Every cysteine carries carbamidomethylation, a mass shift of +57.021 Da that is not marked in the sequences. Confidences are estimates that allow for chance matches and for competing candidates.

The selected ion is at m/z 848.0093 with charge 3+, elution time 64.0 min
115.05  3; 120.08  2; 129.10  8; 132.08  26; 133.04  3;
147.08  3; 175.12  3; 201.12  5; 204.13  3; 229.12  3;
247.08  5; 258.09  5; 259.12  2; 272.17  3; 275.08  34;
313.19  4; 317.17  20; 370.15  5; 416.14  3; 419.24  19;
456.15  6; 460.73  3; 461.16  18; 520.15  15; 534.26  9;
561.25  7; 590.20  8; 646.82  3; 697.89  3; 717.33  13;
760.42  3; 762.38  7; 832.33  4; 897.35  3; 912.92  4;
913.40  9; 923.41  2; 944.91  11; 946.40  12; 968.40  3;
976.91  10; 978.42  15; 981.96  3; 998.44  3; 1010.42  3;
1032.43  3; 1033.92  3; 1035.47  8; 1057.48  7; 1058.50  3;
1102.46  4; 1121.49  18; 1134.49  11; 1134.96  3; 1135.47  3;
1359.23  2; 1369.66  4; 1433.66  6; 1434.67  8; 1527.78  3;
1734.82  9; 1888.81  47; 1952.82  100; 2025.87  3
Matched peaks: 175.12 (y1+ +R); 272.17 (y2+ +P); 419.24 (y3+ +F); 534.26 (y4+ +D); 762.38 (y6+ +LD); 1121.49 (y9+ +PM(ox)D); 561.25 (y9++); 1433.66 (y12+ +PSK); 717.33 (y12++); 1952.82 (y16+); 976.91 (y16++); 1134.49 (y18++ +WE); 275.08 (b2+ +NC); 461.16 (b3+ +W); 590.20 (b4+ +E); 259.12 (y4-NH3++); 1057.48 (y9-CH4SO+); 1888.81 (y16-CH4SO+); 944.91 (y16-CH4SO++); 968.40 (y16-NH3++); 1032.43 (y17-H2O++); 247.08 (a2+); 201.12 (int(DL-CO)); 229.12 (int(DL)); 258.09 (int(PC)); 313.19 (int(PSK)); 520.15 (int(PCM(ox)D)); 120.08 (immonium F); 133.04 (immonium C(cam)); 1434.67 (y12+ isotope)
ID: NCWEPCM(ox)DPSKPM(ox)DLDDFPR - 0.99
Precursor mass error: -0.3 ppm; Matched intensity: 67%; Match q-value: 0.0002; Order not fixed by the main ion series: N1-C2, P5-D8, P9-K11, P12-D14, L15-D16

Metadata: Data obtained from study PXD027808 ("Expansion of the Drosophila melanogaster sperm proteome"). Biological source: Drosophila melanogaster. Recorded for this sample: strain: w1118; material: sperm from seminal vesicles; time: 7 days old; medium: cornmeal medium. Digestion of the proteins employed trypsin. Recorded on Q Exactive.